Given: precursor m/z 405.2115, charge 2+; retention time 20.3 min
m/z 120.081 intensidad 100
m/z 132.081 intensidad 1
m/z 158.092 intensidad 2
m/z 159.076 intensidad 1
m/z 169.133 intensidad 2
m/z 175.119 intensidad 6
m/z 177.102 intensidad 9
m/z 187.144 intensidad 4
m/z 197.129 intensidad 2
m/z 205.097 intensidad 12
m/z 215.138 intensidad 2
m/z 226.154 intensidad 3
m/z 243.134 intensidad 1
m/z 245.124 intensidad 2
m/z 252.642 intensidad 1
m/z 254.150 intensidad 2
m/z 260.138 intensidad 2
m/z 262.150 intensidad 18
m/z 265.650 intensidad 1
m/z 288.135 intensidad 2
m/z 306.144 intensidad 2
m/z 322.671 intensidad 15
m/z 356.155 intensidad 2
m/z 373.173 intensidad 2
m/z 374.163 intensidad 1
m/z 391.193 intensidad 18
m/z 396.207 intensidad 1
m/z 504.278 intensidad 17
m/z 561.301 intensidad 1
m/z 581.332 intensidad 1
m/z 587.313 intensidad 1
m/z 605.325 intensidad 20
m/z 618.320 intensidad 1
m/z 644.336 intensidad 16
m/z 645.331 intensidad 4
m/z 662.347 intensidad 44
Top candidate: FGTLESR
Confidence: 99%
Other possibilities: nothing close
Monoisotopic mass: 808.4079 Da
Precursor mass error: +0.7 ppm
Share of listed intensity explained: 93%
From protein: Bark storage A (OLEA9_A019859, A0A8S0S109)
Protein positions: 83-89
Neutral mass: 808.408 Da
Order taken from the database: none
Labelled peaks:
y1 175.119
y2 262.150
y3 391.193
y4 504.278
y4^2 252.642
y5 605.325
y6 662.347
b2 205.097
b3 306.144
y1-17 158.092
y2-17 245.124
y3-17 374.163
y5-18 587.313
y6-18 644.336
y6-18^2 322.671
b3-18 288.135
a2 177.102
p-18^2 396.207
int(GT) 159.076
int(TL-28) 187.144
int(TL-18) 197.129
int(TL) 215.138
int(LE) 243.134
immonium F 120.081

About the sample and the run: Sample: Olea europaea subsp. europaea. Conditions of this sample: strain: cultivar Galega vulgar, embryogenic line; material: conditioned culture medium (secretome). Protein cleavage by trypsin. MS/MS acquired on Orbitrap Exploris 240.